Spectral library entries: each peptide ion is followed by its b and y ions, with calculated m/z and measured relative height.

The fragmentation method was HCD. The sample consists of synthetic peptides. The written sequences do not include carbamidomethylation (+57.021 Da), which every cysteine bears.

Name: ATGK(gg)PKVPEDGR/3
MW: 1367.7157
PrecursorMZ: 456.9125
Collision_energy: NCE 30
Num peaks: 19
173.09 17 b2
175.12 1 y1
232.14 30 y2
287.14 50 y5++
336.67 2 y6++
347.17 12 y3
398.74 1 b7++
400.72 2 y7++
449.24 33 y8++
472.25 8 b4
476.21 11 y4
570.31 13 y9++
573.26 100 y5
598.82 73 y10++
649.35 39 y11++
672.33 15 y6
796.47 7 b7
800.43 3 y7
897.48 47 y8

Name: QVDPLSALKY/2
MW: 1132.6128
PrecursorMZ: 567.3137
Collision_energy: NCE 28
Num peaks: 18
182.08 48 y1
228.13 42 b2
310.18 64 y2
343.16 17 b3
396.24 100 y7++
423.26 19 y3
453.75 21 y8++
476.78 9 b9++
494.30 29 y4
553.30 2 b5
581.33 68 y5
640.33 2 b6
694.41 9 y6
711.37 6 b7
791.47 64 y7
824.45 13 b8
906.49 66 y8
1005.56 5 y9

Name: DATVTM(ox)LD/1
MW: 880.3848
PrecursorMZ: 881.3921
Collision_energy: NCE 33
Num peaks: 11
187.07 21 b2
247.13 17 y2
288.12 100 b3
387.19 32 b4
394.16 79 y3
488.24 45 b5
495.21 87 y4
594.28 8 y5
635.27 22 b6
695.33 4 y6
748.35 7 b7

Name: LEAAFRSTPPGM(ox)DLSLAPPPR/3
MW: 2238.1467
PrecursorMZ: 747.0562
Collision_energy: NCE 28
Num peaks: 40
175.12 2 y1
233.64 13 y4++
243.13 18 b2
272.17 4 y2
314.17 6 b3
369.22 10 y3
385.21 1 b4
466.28 100 y4
487.26 2 b9++
535.79 2 b10++
537.31 44 y5
564.30 4 b11++
633.83 2 y12++
637.81 4 b12++
650.40 27 y6
682.36 38 y13++
688.38 5 b6
695.33 11 b13++
737.43 53 y7
751.87 9 b14++
775.41 4 b7
795.39 10 b15++
850.51 7 y8
851.93 3 b16++
854.45 2 y16++
876.46 60 b8
887.45 5 b17++
927.98 3 y17++
963.50 4 y18++
965.54 9 y9
973.51 1 b9
999.02 16 y19++
1063.54 2 y20++
1127.58 5 b11
1169.60 2 y11
1266.65 5 y12
1274.62 2 b12
1389.65 6 b13
1502.73 1 b14
1773.88 2 b17

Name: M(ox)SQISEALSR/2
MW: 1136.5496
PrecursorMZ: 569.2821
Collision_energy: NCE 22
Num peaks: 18
175.12 4 y1
235.07 28 b2
262.15 21 y2
363.13 45 b3
375.24 12 y3
446.27 16 y4
452.25 8 y8++
476.22 40 b4
563.25 5 b5
575.31 20 y5
662.35 100 y6
692.29 3 b6
763.33 5 b7
775.43 55 y7
876.41 7 b8
903.49 27 y8
963.45 1 b9
990.52 10 y9

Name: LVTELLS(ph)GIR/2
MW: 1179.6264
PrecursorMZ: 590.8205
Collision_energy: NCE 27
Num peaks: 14
175.12 13 y1
213.16 46 b2
314.21 8 b3
345.22 8 y3
443.25 8 b4
484.74 17 y8++
512.22 15 y4
534.28 9 y9++
556.33 4 b5
625.31 13 y5
738.39 24 y6
867.43 11 y7
968.48 100 y8
1067.55 5 y9

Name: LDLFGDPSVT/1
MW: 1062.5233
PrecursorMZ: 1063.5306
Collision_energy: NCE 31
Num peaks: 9
219.13 15 y2
229.12 20 b2
306.17 6 y3
342.20 52 b3
403.22 100 y4
489.27 6 b4
661.32 24 b6
845.40 6 b8
944.47 8 b9

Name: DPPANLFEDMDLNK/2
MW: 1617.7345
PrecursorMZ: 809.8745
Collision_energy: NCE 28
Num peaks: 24
147.11 27 y1
213.09 92 b2
261.16 36 y2
310.14 54 b3
374.24 25 y3
381.18 42 b4
489.27 16 y4
495.22 28 b5
608.30 51 b6
620.31 24 y5
703.83 83 y12++
735.33 30 y6
752.36 100 y13++
755.37 18 b7
864.38 43 y7
884.41 10 b8
999.44 4 b9
1011.45 89 y8
1124.53 31 y9
1130.48 8 b10
1238.57 38 y10
1245.51 6 b11
1309.61 19 y11
1406.66 45 y12

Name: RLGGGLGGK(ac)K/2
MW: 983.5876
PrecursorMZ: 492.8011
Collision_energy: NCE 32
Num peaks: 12
147.11 74 y1
317.22 29 y2
374.24 15 y3
419.75 5 b9++
431.26 22 y4
441.26 4 b5
554.34 19 b6
611.36 23 b7
668.38 57 b8
715.41 12 y8
828.49 15 y9
838.49 100 b9

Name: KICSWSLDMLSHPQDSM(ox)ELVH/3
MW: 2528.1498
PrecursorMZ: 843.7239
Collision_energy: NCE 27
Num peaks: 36
156.08 100 y1
242.19 6 b2
255.15 18 y2
368.23 4 y3
402.22 5 b3
489.25 3 b4
497.27 1 y4
536.24 9 y9++
604.77 3 y10++
648.29 3 y11++
675.33 6 b5
704.83 2 y12++
729.85 5 b12++
731.34 3 y6
762.36 2 b6
770.35 5 y13++
827.86 4 y14++
846.37 2 y7
875.44 3 b7
884.41 3 y15++
899.92 4 b15++
927.92 10 y16++
943.43 2 b16++
990.47 8 b8
1016.95 2 b17++
1020.96 5 y17++
1064.48 8 y18++
1071.48 15 y9
1081.47 14 b18++
1121.51 2 b9
1138.01 18 b19++
1144.49 17 y19++
1187.55 21 b20++
1201.03 5 y20++
1234.60 2 b10
1321.63 2 b11

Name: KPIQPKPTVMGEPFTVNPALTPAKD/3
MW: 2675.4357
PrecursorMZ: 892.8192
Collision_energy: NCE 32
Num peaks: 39
134.04 1 y1
226.15 26 b2
262.14 32 y2
333.18 8 y3
339.24 18 b3
406.73 5 y8++
430.23 100 y4
445.78 3 b8++
463.75 2 y9++
467.30 24 b4
495.31 8 b9++
531.28 39 y5
560.83 5 b10++
564.35 5 b5
589.34 5 b11++
644.36 9 y6
653.86 23 b12++
685.87 20 y13++
692.45 12 b6
702.39 10 b13++
715.40 4 y7
775.92 7 b14++
812.45 51 y8
826.45 9 b15++
875.98 3 b16++
890.55 3 b8
926.49 26 y9
933.00 7 b17++
989.61 8 b9
1017.05 2 b19++
1025.56 12 y10
1073.59 1 b20++
1120.65 4 b10
1126.61 16 y11
1177.68 4 b11
1273.68 5 y12
1274.68 4 y24++
1306.72 22 b12
1370.73 15 y13

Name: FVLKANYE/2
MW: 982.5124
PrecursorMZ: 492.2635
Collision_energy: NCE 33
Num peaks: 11
148.06 39 y1
247.14 48 b2
311.12 35 y2
360.23 6 b3
425.17 6 y3
496.20 8 y4
559.36 8 b5
624.30 34 y5
673.40 19 b6
737.38 100 y6
836.45 22 y7

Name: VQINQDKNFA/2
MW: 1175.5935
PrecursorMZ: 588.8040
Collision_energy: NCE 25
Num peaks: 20
228.13 100 b2
237.12 17 y2
341.22 15 b3
351.17 3 y3
455.26 5 b4
470.75 13 b8++
475.24 6 y8++
479.26 5 y4
539.27 9 y9++
544.28 24 b9++
583.32 3 b5
594.29 10 y5
698.35 4 b6
722.35 10 y6
826.44 11 b7
836.39 43 y7
940.48 27 b8
949.47 80 y8
1077.53 3 y9
1087.55 1 b9

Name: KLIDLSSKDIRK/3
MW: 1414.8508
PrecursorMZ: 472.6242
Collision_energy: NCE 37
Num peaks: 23
147.11 3 y1
242.19 4 b2
266.17 2 y4++
303.21 6 y2
330.21 5 y5++
355.27 4 b3
373.73 9 y6++
416.30 100 y3
417.25 21 y7++
470.30 11 b4
473.79 20 y8++
531.32 59 y4
557.33 1 b10++
583.38 5 b5
587.84 17 y10++
635.38 2 b11++
644.39 9 y11++
659.42 17 y5
746.45 30 y6
833.48 48 y7
946.57 17 y8
1061.59 35 y9
1174.68 2 y10